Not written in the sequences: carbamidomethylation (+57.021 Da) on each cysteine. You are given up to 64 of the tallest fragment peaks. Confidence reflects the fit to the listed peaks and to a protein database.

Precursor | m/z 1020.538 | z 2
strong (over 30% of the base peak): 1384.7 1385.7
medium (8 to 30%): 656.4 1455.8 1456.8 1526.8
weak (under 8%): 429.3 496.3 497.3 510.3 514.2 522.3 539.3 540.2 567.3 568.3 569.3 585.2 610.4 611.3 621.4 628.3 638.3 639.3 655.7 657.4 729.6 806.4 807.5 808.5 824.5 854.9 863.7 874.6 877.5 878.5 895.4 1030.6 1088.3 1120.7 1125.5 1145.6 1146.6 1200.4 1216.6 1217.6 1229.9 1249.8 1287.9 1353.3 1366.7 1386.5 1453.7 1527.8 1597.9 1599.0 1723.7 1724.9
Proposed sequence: SQVQAAAPAADDGEVSLLGLK - almost certain, 99%
Modifications: none
Elemental formula: C87H146N24O32
Calculated mass: 2039.0535 Da
Matched intensity: 83%
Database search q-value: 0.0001
Source protein: DNA-binding response regulator PhoB (phoB, Q6MP48)
Taxon: Bdellovibrio bacteriovorus
Precursor neutral mass: 2039.061 Da
Order taken from the database: S1-V3, G13-K21
Peak identities: 567.3 -> b6-H2O, 585.2 -> b6, 638.3 -> b7-H2O, 656.4 -> b7, 657.4 -> b7 isotope, 806.4 -> b9-H2O, 863.7 -> y18²⁺, 895.4 -> b10, 1030.6 -> y10, 1125.5 -> b12, 1145.6 -> y11, 1146.6 -> y11 isotope, 1216.6 -> y12, 1217.6 -> y12 isotope, 1287.9 -> y13, 1366.7 -> y14-H2O, 1384.7 -> y14, 1385.7 -> y14 isotope, 1455.8 -> y15, 1456.8 -> y15 isotope, 1526.8 -> y16, 1527.8 -> y16 isotope, 1597.9 -> y17, 1599.0 -> y17 isotope

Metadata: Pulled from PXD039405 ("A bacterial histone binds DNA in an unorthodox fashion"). Recorded for this sample: organism: Bdellovibrio bacteriovorus; material: cells; extract: sucrose gradient top fraction (soluble cytosolic proteins); method: LTQ Orbitrap Velos, CID, 120 min stepped gradient. The proteins had been digested by trypsin. Which fragmentation method? CID. The fragment scans are low resolution (about ±0.5 m/z).